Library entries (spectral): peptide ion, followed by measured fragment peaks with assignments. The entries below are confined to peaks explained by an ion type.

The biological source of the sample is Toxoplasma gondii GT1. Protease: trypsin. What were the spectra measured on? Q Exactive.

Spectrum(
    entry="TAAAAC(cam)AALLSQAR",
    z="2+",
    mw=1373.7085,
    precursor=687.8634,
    mz=[101.071, 143.082, 145.097, 173.092, 175.119, 226.119, 244.129, 297.155, 315.166, 368.194, 461.247, 574.332, 670.383, 758.454, 829.491, 989.520, 1060.557, 1131.593, 1202.636],
    rel_int=[12, 11, 21, 42, 23, 13, 58, 17, 32, 14, 41, 34, 26, 64, 56, 100, 70, 33, 16],
    annotation=["imm Q", "int(AA)", "a2", "b2", "y1", "b3-18", "b3", "b4-18", "b4", "b5-18", "y4", "y5", "y6-17", "y7", "y8", "y9", "y10", "y11", "y12"]
)
Conf.: 0.99